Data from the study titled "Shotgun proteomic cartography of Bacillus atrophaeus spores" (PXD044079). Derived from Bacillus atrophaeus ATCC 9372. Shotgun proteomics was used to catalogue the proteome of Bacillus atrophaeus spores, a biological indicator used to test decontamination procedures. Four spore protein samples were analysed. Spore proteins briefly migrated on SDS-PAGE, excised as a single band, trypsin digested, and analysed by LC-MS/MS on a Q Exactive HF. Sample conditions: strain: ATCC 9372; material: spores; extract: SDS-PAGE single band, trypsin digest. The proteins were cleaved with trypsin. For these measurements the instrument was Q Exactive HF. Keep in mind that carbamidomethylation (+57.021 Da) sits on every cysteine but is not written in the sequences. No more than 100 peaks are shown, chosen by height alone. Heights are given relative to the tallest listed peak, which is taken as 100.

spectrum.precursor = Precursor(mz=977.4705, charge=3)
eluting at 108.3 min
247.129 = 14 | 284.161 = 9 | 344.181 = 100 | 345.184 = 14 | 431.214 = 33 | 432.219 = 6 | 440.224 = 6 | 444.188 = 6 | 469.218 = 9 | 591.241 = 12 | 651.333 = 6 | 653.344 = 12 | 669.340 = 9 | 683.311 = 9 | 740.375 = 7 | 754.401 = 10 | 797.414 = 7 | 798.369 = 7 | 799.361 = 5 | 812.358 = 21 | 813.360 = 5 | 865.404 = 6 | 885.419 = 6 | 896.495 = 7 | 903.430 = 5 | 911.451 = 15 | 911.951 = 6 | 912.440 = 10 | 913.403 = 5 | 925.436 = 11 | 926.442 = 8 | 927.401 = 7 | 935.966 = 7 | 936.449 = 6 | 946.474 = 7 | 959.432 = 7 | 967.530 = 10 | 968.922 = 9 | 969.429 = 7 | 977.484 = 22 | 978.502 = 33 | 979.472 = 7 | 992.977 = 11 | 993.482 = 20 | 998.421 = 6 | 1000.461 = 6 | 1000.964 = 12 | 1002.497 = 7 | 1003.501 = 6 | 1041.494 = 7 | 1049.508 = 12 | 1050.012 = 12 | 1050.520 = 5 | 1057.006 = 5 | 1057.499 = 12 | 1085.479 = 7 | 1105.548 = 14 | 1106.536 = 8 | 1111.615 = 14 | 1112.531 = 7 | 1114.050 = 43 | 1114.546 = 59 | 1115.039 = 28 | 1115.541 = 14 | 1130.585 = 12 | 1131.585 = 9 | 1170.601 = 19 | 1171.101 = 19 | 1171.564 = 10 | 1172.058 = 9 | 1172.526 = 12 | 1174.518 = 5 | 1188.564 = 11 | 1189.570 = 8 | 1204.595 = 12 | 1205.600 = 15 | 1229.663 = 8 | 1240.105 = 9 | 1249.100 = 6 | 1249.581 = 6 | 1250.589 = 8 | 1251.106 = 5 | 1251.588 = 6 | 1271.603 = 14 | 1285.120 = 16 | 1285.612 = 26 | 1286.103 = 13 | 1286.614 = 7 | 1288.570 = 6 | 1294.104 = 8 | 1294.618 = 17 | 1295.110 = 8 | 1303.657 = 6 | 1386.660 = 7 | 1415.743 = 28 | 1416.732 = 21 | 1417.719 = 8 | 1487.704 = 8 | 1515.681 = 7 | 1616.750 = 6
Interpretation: VKPWGQTVAYVADPDGHYIEICSPVE 99%
Molecular formula: C133H196N32O41S
Error: -2.0 ppm
Intensity explained: 53%
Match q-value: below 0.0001
Protein: Glyoxalase family protein (BATR1942_12110, A0ABM5LZS7)
Location: 102-127
Neutral mass: 2929.390 Da
Interpreted peaks:
- 247.129: y2
- 284.161: int. SPV
- 344.181: y3
- 345.184: y3 isotope
- 431.214: y4
- 432.219: y4 isotope
- 444.188: int. CSPV
- 469.218: int. PWGQ
- 591.241: y5
- 683.311: int. PDGHYI
- 797.414: b7
- 896.495: b8
- 911.451: b17²⁺
- 911.951: b17²⁺ isotope
- 967.530: b9
- 992.977: b18²⁺
- 993.482: b18²⁺ isotope
- 1049.508: b19²⁺
- 1050.012: b19²⁺ isotope
- 1050.520: b19²⁺ 2nd isotope
- 1105.548: b20-NH3²⁺
- 1114.050: b20²⁺
- 1114.546: b20²⁺ isotope
- 1115.039: b20²⁺ 2nd isotope
- 1115.541: b20²⁺ 3rd isotope
- 1130.585: b10
- 1131.585: b10 isotope
- 1170.601: b21²⁺
- 1171.101: b21²⁺ isotope
- 1229.663: b11
- 1250.589: b22²⁺
- 1285.120: b23-H2O²⁺
- 1285.612: b23-H2O²⁺ isotope
- 1286.103: b23-H2O²⁺ 2nd isotope
- 1286.614: b23-H2O²⁺ 3rd isotope
- 1294.104: b23²⁺
- 1415.743: b13
- 1515.681: y13